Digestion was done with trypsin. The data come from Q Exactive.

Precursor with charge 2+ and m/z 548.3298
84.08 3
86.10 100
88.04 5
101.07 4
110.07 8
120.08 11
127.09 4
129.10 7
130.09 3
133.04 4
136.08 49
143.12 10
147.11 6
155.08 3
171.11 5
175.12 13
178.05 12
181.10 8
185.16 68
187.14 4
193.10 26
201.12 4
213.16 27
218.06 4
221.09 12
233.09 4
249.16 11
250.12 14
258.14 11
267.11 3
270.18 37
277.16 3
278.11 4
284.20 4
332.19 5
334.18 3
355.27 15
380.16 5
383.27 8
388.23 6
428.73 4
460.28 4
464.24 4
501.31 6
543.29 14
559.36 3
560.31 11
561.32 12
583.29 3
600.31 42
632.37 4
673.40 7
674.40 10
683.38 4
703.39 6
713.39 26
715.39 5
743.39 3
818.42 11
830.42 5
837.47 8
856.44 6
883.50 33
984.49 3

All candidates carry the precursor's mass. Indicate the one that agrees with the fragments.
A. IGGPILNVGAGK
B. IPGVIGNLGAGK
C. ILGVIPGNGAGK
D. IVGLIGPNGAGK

D

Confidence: 98%
Fragment annotation: 84.08 Imm-K-NH3 | 86.10 Imm-L/I | 127.09 int. GP-CO | 129.10 y1-H2O | 130.09 y1-NH3 | 143.12 int. GL-CO | 147.11 y1 | 155.08 int. GP | 171.11 int. GL | 185.16 a2 | 213.16 b2 | 258.14 y3-NH3 | 270.18 b3 | 284.20 int. GLI | 332.19 y4 | 355.27 a4 | 383.27 b4 | 543.29 y6 | 583.29 y7-NH3 | 600.31 y7 | 713.39 y8 | 883.50 y10